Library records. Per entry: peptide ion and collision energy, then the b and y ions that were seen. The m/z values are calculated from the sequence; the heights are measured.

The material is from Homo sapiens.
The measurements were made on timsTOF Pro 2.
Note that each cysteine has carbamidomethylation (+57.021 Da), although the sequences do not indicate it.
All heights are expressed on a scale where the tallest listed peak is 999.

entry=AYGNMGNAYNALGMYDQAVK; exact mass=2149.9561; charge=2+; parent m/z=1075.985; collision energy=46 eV
           mz    norm. int.         label
       537.21           239            b5
       723.37           825            y6
       854.41           760            y7
       911.43           521            y8
       942.38           217            b9
      1024.51           999            y9
      1209.59           652           y11
      1443.69           217           y13
      1557.74           999           y14

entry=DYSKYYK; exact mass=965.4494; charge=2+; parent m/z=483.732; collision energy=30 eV
           mz    norm. int.         label
       279.10           985            b2
       310.18           763            y2
       473.24           999            y3
       601.33           180            y4
       657.29           222            b5
       688.37           139            y5

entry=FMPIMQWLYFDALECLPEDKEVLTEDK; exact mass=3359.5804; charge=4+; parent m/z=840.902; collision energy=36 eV
           mz    norm. int.         label
       262.14           277            y2
       279.12           927            b2
       391.18           518            y3
       481.26           999          y8²⁺
       489.25           313            b4
       492.23           120            y4
       605.31           120            y5
       651.82           530         y11²⁺
       704.38           265            y6
       748.35           265            b6
       788.38           782         y13²⁺
       852.90           650         y14²⁺
       909.45           301         y15²⁺
       934.43           963            b7
       944.96           867         y16²⁺
      1002.48           999         y17²⁺
      1076.01           337         y18²⁺
      1076.55           433            y9
      1157.54           265         y19²⁺
      1210.58           385            b9
      1214.09           541         y20²⁺
      1302.64           120           y11
      1415.73           505           y12

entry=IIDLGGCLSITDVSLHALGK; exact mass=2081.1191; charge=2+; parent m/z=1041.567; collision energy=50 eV
           mz    norm. int.         label
       227.18           999            b2
       317.22           780            y3
       342.20           780            b3
       388.26           457            y4
       455.29            95            b4
       512.31           542            b5
       525.31           466            y5
       569.33            95            b6
       638.40           476            y6
       725.43           400            y7
       729.36           257            b7
       824.50           257            y8
       842.44           190            b8
       929.48            95            b9
       939.53           257            y9
      1040.57           333           y10
      1042.56           752           b10
      1153.66           257           y11
      1240.69           457           y12
      1353.77           352           y13
      1357.70            95           b13
      1513.80           209           y14
      1570.83            95           y15
      1627.85           105           y16

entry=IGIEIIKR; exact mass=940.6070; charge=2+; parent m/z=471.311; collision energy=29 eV
           mz    norm. int.         label
       284.20            56            b3
       303.21            77            y2
       413.24           187            b4
       416.30           442            y3
       526.32            66            b5
       529.38           840            y4
       658.42           999            y5
       771.51           153            y6
       828.53           861            y7

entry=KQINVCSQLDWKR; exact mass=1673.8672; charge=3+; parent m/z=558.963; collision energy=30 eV
           mz    norm. int.         label
       489.29           269            y3
       583.36           344            b5
       604.32           999            y4
       717.40           386            y5
       830.42           193            b7
       932.49           319            y7
      1092.53            84            y8
      1191.59           260            y9

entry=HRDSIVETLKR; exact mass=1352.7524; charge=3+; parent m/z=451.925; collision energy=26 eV
           mz    norm. int.         label
       248.62            99          b4²⁺
       294.17           702            b2
       303.21           243            y2
       305.16           585          b5²⁺
       354.69           198          b6²⁺
       373.23           288          y6²⁺
       409.19           522            b3
       416.30           423            y3
       419.21            99          b7²⁺
       496.23           486            b4
       517.35           675            y4
       609.31           657            b5
       646.39           999            y5
       745.46           243            y6
       938.47           342            b8

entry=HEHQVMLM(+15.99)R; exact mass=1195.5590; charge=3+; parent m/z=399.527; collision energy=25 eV
           mz    norm. int.         label
       267.11           490            b2
       404.17           196            b3
       435.24           215            y3
       532.23           999            b4
       566.28           999            y4
       631.29           509            b5
       762.34           705            b6

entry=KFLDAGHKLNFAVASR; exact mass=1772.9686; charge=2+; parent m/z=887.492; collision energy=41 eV
           mz    norm. int.         label
       262.15           802            y2
       333.19           131            y3
       432.26           683            y4
       503.29           644            y5
       504.28           946            b4
       575.32           999            b5
       632.34           565            b6
       650.36           276            y6
       764.40           776            y7
       769.40           670            b7
       877.49           302            y8
       897.49           736            b8
      1005.58           342            y9
      1010.58           999            b9
      1124.62           302           b10
      1142.64           131           y10
      1199.66           131           y11
      1270.70           145           y12
      1271.69           131           b11
      1385.73           789           y13
      1441.80           670           b13
      1498.81           145           y14
      1512.83           762           b14
      1599.86           473           b15

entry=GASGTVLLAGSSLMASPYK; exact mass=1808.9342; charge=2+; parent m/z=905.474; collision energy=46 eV
           mz    norm. int.         label
       374.17           272            b5
       407.23           386            y3
       473.24           534            b6
       494.26           999            y4
       565.30           238            y5
       586.32           772            b7
       696.34           136            y6
       699.40           136            b8
       770.44           238            b9
       809.42           125            y7
       896.45           307            y8
       983.49           443            y9
      1040.51           420           y10
      1111.55           738           y11
      1114.61           568           b13
      1224.63           420           y12
      1337.71           227           y13
      1436.78           352           y14
      1537.83           431           y15